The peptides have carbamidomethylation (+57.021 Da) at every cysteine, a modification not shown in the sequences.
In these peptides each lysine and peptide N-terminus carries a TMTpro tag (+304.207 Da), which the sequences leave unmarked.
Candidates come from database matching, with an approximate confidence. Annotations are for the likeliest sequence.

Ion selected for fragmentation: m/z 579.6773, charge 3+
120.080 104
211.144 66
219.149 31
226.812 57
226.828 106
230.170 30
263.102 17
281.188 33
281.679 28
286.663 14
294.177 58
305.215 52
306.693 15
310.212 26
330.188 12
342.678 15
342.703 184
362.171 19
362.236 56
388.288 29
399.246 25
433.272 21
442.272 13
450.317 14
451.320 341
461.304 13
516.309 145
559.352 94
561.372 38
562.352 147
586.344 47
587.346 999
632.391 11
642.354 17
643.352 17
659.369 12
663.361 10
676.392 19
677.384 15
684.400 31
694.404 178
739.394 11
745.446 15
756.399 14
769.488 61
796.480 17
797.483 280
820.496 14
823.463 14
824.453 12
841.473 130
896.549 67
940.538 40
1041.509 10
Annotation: 451.32: y(1), 694.40: y(3), 841.47: y(4), 940.54: y(5), 362.24: b(1), 516.31: b(3), 587.35: b(4), 684.40: b(5), 797.48: b(6), 896.55: b(7), 562.35: y(2)-NH3, 281.68: y(2)-NH3 2+, 676.39: y(3)-H2O, 677.38: y(3)-NH3, 823.46: y(4)-H2O, 824.45: y(4)-NH3, 559.35: a(4), 769.49: a(6), 211.14: internal-PI, 263.10: internal-FD, 310.21: internal-PIV, 362.17: internal-VFD, 120.08: imm(F), 305.22: cleaved tag
Best hit: GPGAPIVFDQK
Probability correct: 0.99
Modifications: only the fixed ones | Chemical formula: C68[13C]14H131N15[15N]4O21 | Calculated monoisotopic mass: 1736.0118 Da | Bond coverage: 8 of 10 | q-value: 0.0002 | Observed mass: 1736.010 Da | Order not shown by the fragments: P2-G3, D9-Q10

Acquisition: The specimen is from Bdellovibrio bacteriovorus HD100. The sample: strain: HD100 and K-12 MG1655; material: cell pellet; genotype: wild type; medium: Ca/HEPES buffer. Proteins were digested with trypsin. For these measurements the instrument was Orbitrap Fusion Lumos.